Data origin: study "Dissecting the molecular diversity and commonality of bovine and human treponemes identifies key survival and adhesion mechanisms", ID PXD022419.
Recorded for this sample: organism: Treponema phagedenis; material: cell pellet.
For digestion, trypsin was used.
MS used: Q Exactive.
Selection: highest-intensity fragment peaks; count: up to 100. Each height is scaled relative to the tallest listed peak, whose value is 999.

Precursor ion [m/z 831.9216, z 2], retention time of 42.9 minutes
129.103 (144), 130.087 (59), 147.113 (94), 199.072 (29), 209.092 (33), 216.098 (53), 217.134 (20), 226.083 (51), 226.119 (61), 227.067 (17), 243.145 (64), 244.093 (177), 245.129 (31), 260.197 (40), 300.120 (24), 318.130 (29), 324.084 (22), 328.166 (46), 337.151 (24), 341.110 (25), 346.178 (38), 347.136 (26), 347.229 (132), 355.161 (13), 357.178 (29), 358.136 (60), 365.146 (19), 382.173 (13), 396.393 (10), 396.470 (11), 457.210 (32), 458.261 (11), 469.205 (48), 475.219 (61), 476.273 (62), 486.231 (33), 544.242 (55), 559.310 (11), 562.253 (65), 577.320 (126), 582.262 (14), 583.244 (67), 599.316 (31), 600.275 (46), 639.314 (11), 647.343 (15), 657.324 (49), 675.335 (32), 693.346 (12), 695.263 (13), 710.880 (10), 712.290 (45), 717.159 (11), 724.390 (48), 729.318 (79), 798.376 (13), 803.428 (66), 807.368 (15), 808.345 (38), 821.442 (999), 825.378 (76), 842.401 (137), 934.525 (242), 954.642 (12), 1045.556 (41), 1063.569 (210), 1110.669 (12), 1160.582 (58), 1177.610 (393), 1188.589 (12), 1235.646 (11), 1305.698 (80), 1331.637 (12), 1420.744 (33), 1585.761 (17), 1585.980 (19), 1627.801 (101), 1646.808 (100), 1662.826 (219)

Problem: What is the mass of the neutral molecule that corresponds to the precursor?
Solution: (m/z − 1.00728) × 2 = 1661.829 Da.

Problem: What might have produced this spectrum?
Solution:
* NENKNELPFTESLK (prob. 99%)

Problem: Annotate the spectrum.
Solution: 821.44 is y7+, 1177.61 is y10+, 934.53 is y8+, 1662.83 is precursor+, 1063.57 is y9+, 244.09 is b2+, 129.10 is y1-H2O+, 842.40 is b7+, 347.23 is y3+, 577.32 is y5+, 147.11 is y1+, 1305.70 is y11+, 729.32 is b6+, 825.38 is b7-NH3+, 583.24 is b5-NH3+, 803.43 is y7-H2O+, 562.25 is int(PFTES), 243.15 is int(NK), 476.27 is y4+, 475.22 is int(PFTE), 358.14 is b3+, 130.09 is y1-NH3+, 1160.58 is y10-NH3+, 216.10 is a2+, 226.08 is b2-H2O+, 469.21 is b4-NH3+, 724.39 is y6+, 328.17 is int(PFT-H2O), 600.28 is b5+, 712.29 is b6-NH3+, 1045.56 is y9-H2O+, 260.20 is y2+, 346.18 is int(PFT), 486.23 is b4+, 675.34 is int(PFTESL), 245.13 is int(PF), 357.18 is int(NEL), 318.13 is int(TES), 341.11 is b3-NH3+, 300.12 is int(TES-H2O), 217.13 is int(PF-CO), 227.07 is b2-NH3+, 582.26 is b5-H2O+, 559.31 is y5-H2O+, 458.26 is y4-H2O+

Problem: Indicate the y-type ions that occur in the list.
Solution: y1, y2, y3, y4, y5, y6, y7, y8, y9, y10 and y11.

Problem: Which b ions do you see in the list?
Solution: b2, b3, b4, b5, b6 and b7.

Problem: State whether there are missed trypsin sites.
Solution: Cleavage did not occur after K4; the total is 1.